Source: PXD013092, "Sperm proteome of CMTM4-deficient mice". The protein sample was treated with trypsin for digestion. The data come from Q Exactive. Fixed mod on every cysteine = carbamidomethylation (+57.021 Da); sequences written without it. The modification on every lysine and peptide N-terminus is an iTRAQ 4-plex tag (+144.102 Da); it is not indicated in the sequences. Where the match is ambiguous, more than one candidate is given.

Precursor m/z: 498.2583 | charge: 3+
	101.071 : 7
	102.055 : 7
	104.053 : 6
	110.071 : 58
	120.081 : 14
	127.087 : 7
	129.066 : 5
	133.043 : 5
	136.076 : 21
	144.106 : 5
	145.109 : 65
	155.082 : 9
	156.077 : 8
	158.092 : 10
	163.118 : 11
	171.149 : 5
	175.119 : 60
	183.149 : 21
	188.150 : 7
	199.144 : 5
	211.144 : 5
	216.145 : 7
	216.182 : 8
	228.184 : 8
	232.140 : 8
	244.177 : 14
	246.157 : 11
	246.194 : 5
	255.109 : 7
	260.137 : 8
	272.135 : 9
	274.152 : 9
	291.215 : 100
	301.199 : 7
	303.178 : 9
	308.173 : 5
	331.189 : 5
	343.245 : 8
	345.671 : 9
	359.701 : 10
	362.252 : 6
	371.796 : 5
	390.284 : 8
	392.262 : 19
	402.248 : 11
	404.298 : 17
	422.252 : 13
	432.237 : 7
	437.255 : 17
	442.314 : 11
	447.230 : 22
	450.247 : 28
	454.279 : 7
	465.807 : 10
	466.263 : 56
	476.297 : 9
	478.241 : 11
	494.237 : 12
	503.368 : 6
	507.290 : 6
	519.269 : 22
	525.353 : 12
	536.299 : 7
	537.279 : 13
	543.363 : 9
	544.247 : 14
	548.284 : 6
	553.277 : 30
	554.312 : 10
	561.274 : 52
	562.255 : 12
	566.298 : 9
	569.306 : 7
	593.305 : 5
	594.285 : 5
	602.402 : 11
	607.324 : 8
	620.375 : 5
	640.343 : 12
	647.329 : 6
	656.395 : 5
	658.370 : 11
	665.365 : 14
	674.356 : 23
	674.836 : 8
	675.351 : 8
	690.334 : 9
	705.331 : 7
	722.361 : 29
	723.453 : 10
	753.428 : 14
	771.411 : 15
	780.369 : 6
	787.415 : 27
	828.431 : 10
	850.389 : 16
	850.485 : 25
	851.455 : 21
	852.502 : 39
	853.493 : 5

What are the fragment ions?
175.119 y1 +R, 447.230 y4 +SAN, 561.274 y5 +N, 674.356 y6 +I, 771.411 y7 +P, 828.431 y8 +G, 216.145 b1 +A, 303.178 b2 +S, 450.247 b3 +F, 537.279 b4 +S, 722.361 b6 +QG, 158.092 y1-NH3, 272.135 y2-NH3, 544.247 y5-NH3, 432.237 b3-H2O, 519.269 b4-H2O, 647.329 b5-H2O, 705.331 b6-NH3, 188.150 a1, 422.252 a3, 101.071 imm. Q, 120.081 imm. F, 145.109 tag ion

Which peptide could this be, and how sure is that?
- ASFSQGPINSANR 0.99

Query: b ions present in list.
b1, b2, b3, b4 and b6.

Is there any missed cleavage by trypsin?
None were missed.

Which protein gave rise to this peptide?
Acyl-protein thioesterase 1 (Lypla1, P97823), residues 150 to 162.